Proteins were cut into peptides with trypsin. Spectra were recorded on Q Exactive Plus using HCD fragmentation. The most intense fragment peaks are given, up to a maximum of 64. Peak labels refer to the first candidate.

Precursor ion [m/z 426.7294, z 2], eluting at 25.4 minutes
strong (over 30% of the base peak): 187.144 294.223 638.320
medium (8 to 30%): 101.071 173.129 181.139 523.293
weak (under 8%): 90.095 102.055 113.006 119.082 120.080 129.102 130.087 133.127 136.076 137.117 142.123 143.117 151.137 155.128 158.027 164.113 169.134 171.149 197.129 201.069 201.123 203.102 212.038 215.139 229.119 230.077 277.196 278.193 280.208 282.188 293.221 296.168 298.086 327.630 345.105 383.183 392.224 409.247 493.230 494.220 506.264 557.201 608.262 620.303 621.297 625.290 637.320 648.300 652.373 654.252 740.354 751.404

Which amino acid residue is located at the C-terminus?
R, arginine.

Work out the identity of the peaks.
164.11 y1-17, 181.14 y1, 187.14 a2, 197.13 b2-18, 201.12 int ID-28, 215.14 b2, 229.12 int ID, 230.08 int DN, 277.20 y2-17, 294.22 y2, 345.11 int DND, 392.22 y3-17, 409.25 y3, 506.26 y4-17, 523.29 y4, 620.30 y5-18, 621.30 y5-17, 638.32 y5, 751.40 y6

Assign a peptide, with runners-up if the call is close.
TIDNDLR[Label:13C(6)] (99%)

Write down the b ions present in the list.
b2.

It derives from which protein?
Sentrin-specific protease 7 (SENP7, Q9BQF6), residues 898 to 904.